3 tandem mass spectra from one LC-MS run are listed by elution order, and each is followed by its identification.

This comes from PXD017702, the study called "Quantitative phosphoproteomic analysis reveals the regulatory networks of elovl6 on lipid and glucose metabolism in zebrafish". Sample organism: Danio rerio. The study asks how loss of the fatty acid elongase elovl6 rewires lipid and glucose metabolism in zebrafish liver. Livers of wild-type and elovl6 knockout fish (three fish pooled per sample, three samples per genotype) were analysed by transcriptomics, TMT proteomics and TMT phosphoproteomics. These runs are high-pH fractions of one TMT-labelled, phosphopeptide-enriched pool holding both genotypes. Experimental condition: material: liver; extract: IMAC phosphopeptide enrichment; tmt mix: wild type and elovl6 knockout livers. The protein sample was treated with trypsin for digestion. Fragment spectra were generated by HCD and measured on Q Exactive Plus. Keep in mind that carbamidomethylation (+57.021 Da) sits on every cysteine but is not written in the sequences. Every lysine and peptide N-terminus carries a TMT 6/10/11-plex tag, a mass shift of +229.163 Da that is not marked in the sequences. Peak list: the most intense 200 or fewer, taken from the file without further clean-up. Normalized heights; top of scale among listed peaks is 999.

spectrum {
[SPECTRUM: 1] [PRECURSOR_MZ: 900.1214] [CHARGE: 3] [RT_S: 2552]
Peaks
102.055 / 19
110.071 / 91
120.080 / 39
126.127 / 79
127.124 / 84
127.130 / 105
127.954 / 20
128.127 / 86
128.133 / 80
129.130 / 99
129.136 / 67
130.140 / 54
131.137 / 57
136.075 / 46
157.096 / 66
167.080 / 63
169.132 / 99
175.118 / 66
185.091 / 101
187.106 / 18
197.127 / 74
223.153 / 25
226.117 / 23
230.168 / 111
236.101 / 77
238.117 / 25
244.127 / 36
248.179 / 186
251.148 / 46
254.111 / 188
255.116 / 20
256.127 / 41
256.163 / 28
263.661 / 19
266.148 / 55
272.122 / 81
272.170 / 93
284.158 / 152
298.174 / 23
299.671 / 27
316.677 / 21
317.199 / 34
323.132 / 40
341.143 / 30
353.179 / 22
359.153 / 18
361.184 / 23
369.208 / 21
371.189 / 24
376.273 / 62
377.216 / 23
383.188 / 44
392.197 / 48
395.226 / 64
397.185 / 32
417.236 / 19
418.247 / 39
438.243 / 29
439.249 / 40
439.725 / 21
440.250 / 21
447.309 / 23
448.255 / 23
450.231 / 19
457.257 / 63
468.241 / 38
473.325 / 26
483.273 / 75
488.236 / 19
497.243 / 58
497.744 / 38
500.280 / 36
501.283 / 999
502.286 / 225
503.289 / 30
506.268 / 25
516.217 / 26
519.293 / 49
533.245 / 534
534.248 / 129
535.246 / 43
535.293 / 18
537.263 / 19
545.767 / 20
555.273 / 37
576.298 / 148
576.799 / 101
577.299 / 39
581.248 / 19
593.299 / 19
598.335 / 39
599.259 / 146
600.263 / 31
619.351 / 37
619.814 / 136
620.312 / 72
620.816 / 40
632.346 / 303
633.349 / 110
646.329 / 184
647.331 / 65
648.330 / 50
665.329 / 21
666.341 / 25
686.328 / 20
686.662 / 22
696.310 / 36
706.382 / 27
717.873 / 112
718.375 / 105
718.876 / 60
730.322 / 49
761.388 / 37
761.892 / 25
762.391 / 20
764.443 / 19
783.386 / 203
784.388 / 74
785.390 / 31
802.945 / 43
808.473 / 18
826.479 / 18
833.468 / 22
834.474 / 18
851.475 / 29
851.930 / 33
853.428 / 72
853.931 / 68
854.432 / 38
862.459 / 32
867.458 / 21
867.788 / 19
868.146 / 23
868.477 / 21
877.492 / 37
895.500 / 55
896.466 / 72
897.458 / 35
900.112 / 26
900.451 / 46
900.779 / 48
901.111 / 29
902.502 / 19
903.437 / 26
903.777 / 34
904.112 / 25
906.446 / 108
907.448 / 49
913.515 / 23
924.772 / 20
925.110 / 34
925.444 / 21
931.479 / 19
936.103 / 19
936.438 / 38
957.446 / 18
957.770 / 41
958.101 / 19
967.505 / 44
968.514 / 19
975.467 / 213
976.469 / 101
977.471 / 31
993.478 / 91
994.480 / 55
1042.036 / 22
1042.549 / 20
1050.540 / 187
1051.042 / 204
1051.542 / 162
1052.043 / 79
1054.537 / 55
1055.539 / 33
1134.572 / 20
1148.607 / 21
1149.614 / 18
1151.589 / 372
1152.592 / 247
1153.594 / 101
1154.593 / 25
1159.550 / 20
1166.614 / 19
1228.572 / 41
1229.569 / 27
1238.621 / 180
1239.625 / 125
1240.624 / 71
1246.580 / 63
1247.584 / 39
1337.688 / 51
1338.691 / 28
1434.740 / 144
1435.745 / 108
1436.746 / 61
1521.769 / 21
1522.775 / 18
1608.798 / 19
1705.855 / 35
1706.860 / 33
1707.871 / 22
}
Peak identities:
- 175.118: y1 +R
- 533.245: y4 +PTC
- 646.329: y5 +L
- 783.386: y6 +H
- 392.197: y6^2
- 896.466: y7 +L
- 967.505: y8 +A
- 1054.537: y9 +S
- 1151.589: y10 +P
- 576.298: y10^2
- 1238.621: y11 +S
- 619.814: y11^2
- 1337.688: y12 +V
- 1434.740: y13 +P
- 717.873: y13^2
- 1521.769: y14 +S
- 761.388: y14^2
- 1608.798: y15 +S
- 1705.855: y16 +P
- 853.428: y16^2
- 1050.540: y20^2
- 317.199: b1 +S
- 418.247: b2 +T
- 599.259: b3 +T[+79.9663]
- 696.310: b4 +P
- 906.446: b6 +PL
- 993.478: b7 +S
- 516.217: y4-NH3
- 383.188: y6-H2O^2
- 1134.572: y10-NH3
- 1042.036: y20-NH3^2
- 501.283: b3-H3PO4
- 581.248: b3-H2O
- 598.335: b4-H3PO4
- 808.473: b6-H3PO4
- 895.500: b7-H3PO4
- 975.467: b7-H2O
- 1159.550: b9-H2O
- 1166.614: b10-H3PO4
- 1246.580: b10-H2O
- 867.458: prec-H3PO4^3
- 900.112: prec^3
- 157.096: SP-CO internal
- 167.080: SP-H2O internal
- 169.132: PV-CO internal
- 185.091: SP internal
- 187.106: VS internal
- 197.127: PV internal
- 223.153: LH-CO internal
- 238.117: PSA-H2O internal
- 251.148: LH internal
- 254.111: SPS-H2O internal
- 256.127: PSA internal
- 266.148: SPV-H2O internal
- 272.122: SPS internal
- 284.158: SPV internal
- 298.174: PLS internal
- 359.153: SPSS internal
- 369.208: PSAL internal
- 371.189: SSPV internal
- 395.226: PPLS internal
- 468.241: PSSPV internal
- 506.268: PSALH internal
- 555.273: PSSPVS internal
- 619.351: PSALHL internal
- 110.071: imm H
- 230.168: tag ion
- 126.127: reporter ion
- 127.124: reporter ion
- 127.130: reporter ion
- 128.127: reporter ion
- 128.133: reporter ion
- 129.130: reporter ion
- 129.136: reporter ion
- 130.140: reporter ion
- 131.137: reporter ion
- 255.116: SPS-H2O internal M+1
- 502.286: b3-H3PO4 M+1
- 503.289: b3-H3PO4 M+2
- 534.248: y4 M+1
- 576.799: y10^2 M+1
- 577.299: y10^2 M+2
- 600.263: b3 M+1
- 620.312: y11^2 M+1
- 620.816: y11^2 M+2
- 647.331: y5 M+1
- 648.330: y5 M+2
- 718.375: y13^2 M+1
- 718.876: y13^2 M+2
- 761.892: y14^2 M+1
- 762.391: y14^2 M+2
- 784.388: y6 M+1
- 785.390: y6 M+2
- 853.931: y16^2 M+1
- 854.432: y16^2 M+2
- 867.788: prec-H3PO4^3 M+1
- 900.451: prec^3 M+1
- 900.779: prec^3 M+2
- 901.111: prec^3 M+3
- 907.448: b6 M+1
- 968.514: y8 M+1
- 976.469: b7-H2O M+1
- 977.471: b7-H2O M+2
- 994.480: b7 M+1
- 1051.042: y20^2 M+1
- 1051.542: y20^2 M+2
- 1052.043: y20^2 M+3
- 1055.539: y9 M+1
- 1152.592: y10 M+1
- 1153.594: y10 M+2
- 1154.593: y10 M+3
- 1239.625: y11 M+1
- 1240.624: y11 M+2
- 1247.584: b10-H2O M+1
- 1338.691: y12 M+1
- 1435.745: y13 M+1
- 1436.746: y13 M+2
- 1522.775: y14 M+1
- 1706.860: y16 M+1
- 1707.871: y16 M+2
First choice: STT[+79.9663]PPLSPSSPVSPSALHLPTCR
Match probability: 0.98
Could also be: none

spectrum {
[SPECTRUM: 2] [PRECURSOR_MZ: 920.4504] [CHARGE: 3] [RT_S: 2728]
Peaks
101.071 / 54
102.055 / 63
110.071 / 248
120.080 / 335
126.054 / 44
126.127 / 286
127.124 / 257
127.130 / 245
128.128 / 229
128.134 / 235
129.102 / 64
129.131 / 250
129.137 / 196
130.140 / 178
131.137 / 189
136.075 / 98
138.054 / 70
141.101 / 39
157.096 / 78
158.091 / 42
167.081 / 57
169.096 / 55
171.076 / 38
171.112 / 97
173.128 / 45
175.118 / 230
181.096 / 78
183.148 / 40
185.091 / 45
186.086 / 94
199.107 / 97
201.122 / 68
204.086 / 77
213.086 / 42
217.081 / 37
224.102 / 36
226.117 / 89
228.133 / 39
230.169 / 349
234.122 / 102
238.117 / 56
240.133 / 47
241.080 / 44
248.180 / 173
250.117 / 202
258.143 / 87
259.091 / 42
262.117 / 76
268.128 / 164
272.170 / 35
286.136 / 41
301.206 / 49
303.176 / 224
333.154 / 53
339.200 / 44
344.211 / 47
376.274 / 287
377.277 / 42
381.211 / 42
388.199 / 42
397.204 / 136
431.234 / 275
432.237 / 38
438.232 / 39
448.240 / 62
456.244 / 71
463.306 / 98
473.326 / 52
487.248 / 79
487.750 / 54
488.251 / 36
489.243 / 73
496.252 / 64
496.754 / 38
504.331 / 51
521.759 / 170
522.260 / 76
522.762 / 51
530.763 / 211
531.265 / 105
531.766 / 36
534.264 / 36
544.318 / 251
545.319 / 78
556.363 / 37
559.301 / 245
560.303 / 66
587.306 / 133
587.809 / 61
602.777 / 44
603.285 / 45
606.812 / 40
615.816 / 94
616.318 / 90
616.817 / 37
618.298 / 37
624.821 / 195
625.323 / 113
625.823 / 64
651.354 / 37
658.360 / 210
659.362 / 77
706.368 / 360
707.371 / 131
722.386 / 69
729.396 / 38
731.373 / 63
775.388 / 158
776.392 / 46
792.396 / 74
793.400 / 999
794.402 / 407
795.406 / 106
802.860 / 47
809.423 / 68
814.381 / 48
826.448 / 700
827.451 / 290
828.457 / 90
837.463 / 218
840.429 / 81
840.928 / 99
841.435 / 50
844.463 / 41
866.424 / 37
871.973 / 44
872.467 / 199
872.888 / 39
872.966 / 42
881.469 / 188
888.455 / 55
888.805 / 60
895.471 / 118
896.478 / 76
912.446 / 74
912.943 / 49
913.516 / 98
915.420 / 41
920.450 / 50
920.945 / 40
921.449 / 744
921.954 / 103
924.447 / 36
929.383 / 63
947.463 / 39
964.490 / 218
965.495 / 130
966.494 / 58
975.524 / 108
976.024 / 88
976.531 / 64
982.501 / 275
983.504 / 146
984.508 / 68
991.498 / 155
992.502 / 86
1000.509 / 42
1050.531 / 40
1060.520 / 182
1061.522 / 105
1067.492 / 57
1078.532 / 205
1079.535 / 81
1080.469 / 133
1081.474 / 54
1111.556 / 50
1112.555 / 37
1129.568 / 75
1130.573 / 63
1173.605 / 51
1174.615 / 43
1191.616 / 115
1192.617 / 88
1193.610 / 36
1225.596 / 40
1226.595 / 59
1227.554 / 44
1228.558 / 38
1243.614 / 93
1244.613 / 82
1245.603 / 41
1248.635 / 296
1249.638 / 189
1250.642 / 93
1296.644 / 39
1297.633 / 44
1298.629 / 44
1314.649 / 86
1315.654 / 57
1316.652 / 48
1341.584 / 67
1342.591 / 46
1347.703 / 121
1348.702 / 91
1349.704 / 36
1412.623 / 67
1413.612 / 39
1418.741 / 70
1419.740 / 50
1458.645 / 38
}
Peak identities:
- 175.118: y1 +R
- 303.176: y2 +Q
- 431.234: y3 +Q
- 544.318: y4 +L
- 658.360: y5 +N
- 729.396: y6 +A
- 826.448: y7 +P
- 1080.469: y9 +SS[+79.9663]
- 1227.554: y10 +F
- 1341.584: y11 +N
- 1412.623: y12 +A
- 344.211: b1 +N
- 559.301: b3 +SQ
- 706.368: b4 +F
- 793.400: b5 +S
- 991.498: b7 +PT
- 1078.532: b8 +S
- 1191.616: b9 +L
- 1248.635: b10 +G
- 1347.703: b11 +V
- 1418.741: b12 +A
- 158.091: y1-NH3
- 809.423: y7-NH3
- 895.471: y8-H3PO4
- 448.240: y8-H3PO4^2
- 982.501: y9-H3PO4
- 1129.568: y10-H3PO4
- 1243.614: y11-H3PO4
- 1314.649: y12-H3PO4
- 775.388: b5-H2O
- 1060.520: b8-H2O
- 1173.605: b9-H2O
- 1050.531: a8
- 920.450: prec^3
- 129.102: GV-CO internal
- 141.101: PA-CO internal
- 157.096: GV internal
- 167.081: SP-H2O internal
- 169.096: PA internal
- 171.112: LG internal
- 173.128: SL-CO internal
- 181.096: PT-H2O internal
- 185.091: SP internal
- 186.086: AN internal
- 199.107: PT internal
- 201.122: SL internal
- 228.133: NL internal
- 234.122: NF-CO internal
- 240.133: SLG-H2O internal
- 258.143: SLG internal
- 262.117: NF internal
- 268.128: SPT-H2O internal
- 286.136: SPT internal
- 333.154: ANF internal
- 456.244: PTSLG internal
- 101.071: imm Q
- 120.080: imm F
- 230.169: tag ion
- 126.127: reporter ion
- 127.124: reporter ion
- 127.130: reporter ion
- 128.128: reporter ion
- 128.134: reporter ion
- 129.131: reporter ion
- 129.137: reporter ion
- 130.140: reporter ion
- 131.137: reporter ion
- 432.237: y3 M+1
- 545.319: y4 M+1
- 560.303: b3 M+1
- 659.362: y5 M+1
- 707.371: b4 M+1
- 776.392: b5-H2O M+1
- 794.402: b5 M+1
- 795.406: b5 M+2
- 827.451: y7 M+1
- 828.457: y7 M+2
- 896.478: y8-H3PO4 M+1
- 983.504: y9-H3PO4 M+1
- 984.508: y9-H3PO4 M+2
- 992.502: b7 M+1
- 1061.522: b8-H2O M+1
- 1079.535: b8 M+1
- 1081.474: y9 M+1
- 1130.573: y10-H3PO4 M+1
- 1174.615: b9-H2O M+1
- 1192.617: b9 M+1
- 1193.610: b9 M+2
- 1228.558: y10 M+1
- 1244.613: y11-H3PO4 M+1
- 1249.638: b10 M+1
- 1250.642: b10 M+2
- 1315.654: y12-H3PO4 M+1
- 1316.652: y12-H3PO4 M+2
- 1342.591: y11 M+1
- 1348.702: b11 M+1
- 1349.704: b11 M+2
- 1419.740: b12 M+1
First choice: NSQFSPTSLGVANFSS[+79.9663]PANLQQR
Match probability: 0.98
Could also be: none

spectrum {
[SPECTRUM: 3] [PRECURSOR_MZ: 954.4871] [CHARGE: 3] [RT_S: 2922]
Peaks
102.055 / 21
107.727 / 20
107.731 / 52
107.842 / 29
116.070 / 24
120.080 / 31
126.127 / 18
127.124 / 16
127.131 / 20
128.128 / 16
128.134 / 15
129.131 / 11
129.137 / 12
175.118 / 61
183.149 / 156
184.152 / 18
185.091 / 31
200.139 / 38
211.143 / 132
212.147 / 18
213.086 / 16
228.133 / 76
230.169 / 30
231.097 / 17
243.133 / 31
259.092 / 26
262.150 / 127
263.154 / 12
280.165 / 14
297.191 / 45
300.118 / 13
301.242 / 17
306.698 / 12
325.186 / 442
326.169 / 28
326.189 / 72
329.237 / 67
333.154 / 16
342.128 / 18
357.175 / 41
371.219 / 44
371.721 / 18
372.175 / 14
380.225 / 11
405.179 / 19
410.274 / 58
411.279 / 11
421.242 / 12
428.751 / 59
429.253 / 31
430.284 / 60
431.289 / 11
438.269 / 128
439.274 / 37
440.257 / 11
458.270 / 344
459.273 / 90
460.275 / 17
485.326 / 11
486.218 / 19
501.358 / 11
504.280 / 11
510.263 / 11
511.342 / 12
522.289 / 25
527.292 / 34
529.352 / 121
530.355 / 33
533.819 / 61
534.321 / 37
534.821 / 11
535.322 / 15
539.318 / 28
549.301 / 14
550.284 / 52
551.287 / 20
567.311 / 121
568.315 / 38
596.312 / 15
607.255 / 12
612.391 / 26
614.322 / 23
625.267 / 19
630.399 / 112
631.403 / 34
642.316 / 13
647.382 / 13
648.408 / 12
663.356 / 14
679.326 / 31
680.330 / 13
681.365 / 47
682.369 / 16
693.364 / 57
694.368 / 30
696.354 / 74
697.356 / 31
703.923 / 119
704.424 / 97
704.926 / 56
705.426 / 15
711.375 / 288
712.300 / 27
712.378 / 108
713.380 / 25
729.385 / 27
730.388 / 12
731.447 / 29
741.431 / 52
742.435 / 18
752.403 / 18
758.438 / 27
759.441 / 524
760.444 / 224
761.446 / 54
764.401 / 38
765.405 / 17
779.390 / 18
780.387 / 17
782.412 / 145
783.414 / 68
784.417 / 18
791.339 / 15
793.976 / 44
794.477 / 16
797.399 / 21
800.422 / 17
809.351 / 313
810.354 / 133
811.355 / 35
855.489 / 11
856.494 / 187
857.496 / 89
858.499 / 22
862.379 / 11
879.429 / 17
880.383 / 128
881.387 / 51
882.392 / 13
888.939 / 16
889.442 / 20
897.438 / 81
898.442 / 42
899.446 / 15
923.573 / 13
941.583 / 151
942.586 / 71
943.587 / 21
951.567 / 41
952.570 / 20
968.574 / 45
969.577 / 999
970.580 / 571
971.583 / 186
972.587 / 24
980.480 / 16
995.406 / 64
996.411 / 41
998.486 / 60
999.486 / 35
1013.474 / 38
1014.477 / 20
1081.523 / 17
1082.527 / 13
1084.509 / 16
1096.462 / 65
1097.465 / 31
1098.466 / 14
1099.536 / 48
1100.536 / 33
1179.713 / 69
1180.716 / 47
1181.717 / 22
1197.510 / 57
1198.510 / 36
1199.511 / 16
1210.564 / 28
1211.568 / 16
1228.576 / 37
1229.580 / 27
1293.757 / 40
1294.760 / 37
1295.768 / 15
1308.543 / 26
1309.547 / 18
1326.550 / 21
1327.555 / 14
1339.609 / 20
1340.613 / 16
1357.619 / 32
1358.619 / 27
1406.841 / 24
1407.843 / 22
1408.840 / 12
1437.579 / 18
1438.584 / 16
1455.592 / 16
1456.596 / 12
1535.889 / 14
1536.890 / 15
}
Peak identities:
- 175.118: y1 +R
- 262.150: y2 +S
- 458.270: y4 +PV
- 625.267: y5 +S[+79.9663]
- 712.300: y6 +S
- 809.351: y7 +P
- 405.179: y7^2
- 880.383: y8 +A
- 995.406: y9 +D
- 1096.462: y10 +T
- 1197.510: y11 +T
- 1326.550: y12 +E
- 1455.592: y13 +E
- 329.237: b1 +V
- 430.284: b2 +T
- 529.352: b3 +V
- 630.399: b4 +T
- 759.441: b5 +E
- 856.494: b6 +P
- 969.577: b7 +I
- 1179.713: b9 +PL
- 1293.757: b10 +N
- 1406.841: b11 +L
- 1535.889: b12 +E
- 440.257: y4-H2O
- 527.292: y5-H3PO4
- 607.255: y5-H2O
- 614.322: y6-H3PO4
- 711.375: y7-H3PO4
- 791.339: y7-H2O
- 782.412: y8-H3PO4
- 862.379: y8-H2O
- 897.438: y9-H3PO4
- 998.486: y10-H3PO4
- 1099.536: y11-H3PO4
- 1228.576: y12-H3PO4
- 1308.543: y12-H2O
- 1357.619: y13-H3PO4
- 1437.579: y13-H2O
- 511.342: b3-H2O
- 612.391: b4-H2O
- 741.431: b5-H2O
- 951.567: b7-H2O
- 301.242: a1
- 501.358: a3
- 731.447: a5
- 941.583: a7
- 183.149: PI-CO internal
- 185.091: PS internal
- 200.139: LN-CO internal
- 211.143: PI internal
- 213.086: TE-H2O internal
- 228.133: LN internal
- 231.097: TE internal
- 243.133: LE internal
- 259.092: EE internal
- 325.186: PLN internal
- 357.175: NLE internal
- 372.175: LEE internal
- 438.269: IPLN internal
- 486.218: NLEE internal
- 535.322: PIPLN internal
- 567.311: PLNLE internal
- 648.408: PIPLNL internal
- 696.354: PLNLEE internal
- 102.055: imm E
- 230.169: tag ion
- 126.127: reporter ion
- 127.124: reporter ion
- 127.131: reporter ion
- 128.128: reporter ion
- 128.134: reporter ion
- 129.131: reporter ion
- 129.137: reporter ion
- 184.152: PI-CO internal M+1
- 212.147: PI internal M+1
- 263.154: y2 M+1
- 326.189: PLN internal M+1
- 431.289: b2 M+1
- 439.274: IPLN internal M+1
- 459.273: y4 M+1
- 460.275: y4 M+2
- 530.355: b3 M+1
- 568.315: PLNLE internal M+1
- 631.403: b4 M+1
- 697.356: PLNLEE internal M+1
- 712.378: y7-H3PO4 M+1
- 713.380: y7-H3PO4 M+2
- 742.435: b5-H2O M+1
- 760.444: b5 M+1
- 761.446: b5 M+2
- 783.414: y8-H3PO4 M+1
- 784.417: y8-H3PO4 M+2
- 810.354: y7 M+1
- 811.355: y7 M+2
- 857.496: b6 M+1
- 858.499: b6 M+2
- 881.387: y8 M+1
- 882.392: y8 M+2
- 898.442: y9-H3PO4 M+1
- 899.446: y9-H3PO4 M+2
- 942.586: a7 M+1
- 943.587: a7 M+2
- 952.570: b7-H2O M+1
- 970.580: b7 M+1
- 971.583: b7 M+2
- 972.587: b7 M+3
- 996.411: y9 M+1
- 999.486: y10-H3PO4 M+1
- 1097.465: y10 M+1
- 1098.466: y10 M+2
- 1100.536: y11-H3PO4 M+1
- 1180.716: b9 M+1
- 1181.717: b9 M+2
- 1198.510: y11 M+1
- 1199.511: y11 M+2
- 1229.580: y12-H3PO4 M+1
- 1294.760: b10 M+1
- 1295.768: b10 M+2
- 1309.547: y12-H2O M+1
- 1327.555: y12 M+1
- 1358.619: y13-H3PO4 M+1
- 1407.843: b11 M+1
- 1408.840: b11 M+2
- 1438.584: y13-H2O M+1
- 1456.596: y13 M+1
- 1536.890: b12 M+1
First choice: VTVTEPIPLNLEETTDAPSS[+79.9663]PVSR
Match probability: 0.99
Could also be: none